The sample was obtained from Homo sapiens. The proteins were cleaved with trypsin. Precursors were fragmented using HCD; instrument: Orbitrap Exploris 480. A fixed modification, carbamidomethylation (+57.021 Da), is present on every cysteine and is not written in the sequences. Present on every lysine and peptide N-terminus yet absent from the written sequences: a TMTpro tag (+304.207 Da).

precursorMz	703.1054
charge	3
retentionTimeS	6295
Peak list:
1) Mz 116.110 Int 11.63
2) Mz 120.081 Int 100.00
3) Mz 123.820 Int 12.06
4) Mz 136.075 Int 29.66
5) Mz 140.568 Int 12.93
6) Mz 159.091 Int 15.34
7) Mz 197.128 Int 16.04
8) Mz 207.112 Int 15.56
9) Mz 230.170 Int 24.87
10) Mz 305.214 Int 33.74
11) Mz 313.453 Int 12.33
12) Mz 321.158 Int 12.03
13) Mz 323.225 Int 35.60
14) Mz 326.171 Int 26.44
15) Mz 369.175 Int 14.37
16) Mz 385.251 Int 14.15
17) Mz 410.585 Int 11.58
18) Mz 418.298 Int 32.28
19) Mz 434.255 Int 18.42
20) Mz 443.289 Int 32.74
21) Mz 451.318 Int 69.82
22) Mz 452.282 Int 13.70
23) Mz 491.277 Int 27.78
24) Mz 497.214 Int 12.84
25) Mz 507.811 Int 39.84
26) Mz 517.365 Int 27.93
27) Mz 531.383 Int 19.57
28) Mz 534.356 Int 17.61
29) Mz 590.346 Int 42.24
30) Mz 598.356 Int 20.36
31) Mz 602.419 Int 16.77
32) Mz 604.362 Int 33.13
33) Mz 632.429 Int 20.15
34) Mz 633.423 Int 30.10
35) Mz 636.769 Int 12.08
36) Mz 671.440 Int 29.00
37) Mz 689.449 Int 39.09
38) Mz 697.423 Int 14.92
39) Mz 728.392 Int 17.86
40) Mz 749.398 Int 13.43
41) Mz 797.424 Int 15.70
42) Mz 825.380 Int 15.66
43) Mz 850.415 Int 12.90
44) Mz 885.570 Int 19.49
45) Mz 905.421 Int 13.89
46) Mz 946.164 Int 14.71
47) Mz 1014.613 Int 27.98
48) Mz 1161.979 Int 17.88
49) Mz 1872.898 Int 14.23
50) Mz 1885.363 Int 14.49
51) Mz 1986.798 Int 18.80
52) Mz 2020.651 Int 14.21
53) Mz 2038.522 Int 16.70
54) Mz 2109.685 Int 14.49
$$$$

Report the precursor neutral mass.
2106.294 Da, which is the difference m/z − 1.00728 multiplied by 3.

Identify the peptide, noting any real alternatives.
{"ILASPVELALVVM(+15.99)K": 0.99}

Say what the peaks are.
y1 +K (451.318), y2 +M(+15.99) (598.356), y3 +V (697.423), b1 +I (418.298), b2 +L (531.383), b3 +A (602.419), b4 +S (689.449), b6 +PV (885.570), b7 +E (1014.613), y2-CH4SO (534.356), y3-CH4SO (633.423), b4-H2O (671.440), internal PVE (326.171), whole tag (305.214)

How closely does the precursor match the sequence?
We calculate m/z 703.1067, so the error is -1.9 ppm.

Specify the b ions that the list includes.
b1, b2, b3, b4, b6 and b7.

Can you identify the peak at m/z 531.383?
The signal at m/z 531.383 is annotated b2: the first 2 residues (IL), charge 1+.

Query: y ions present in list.
y1, y2 and y3.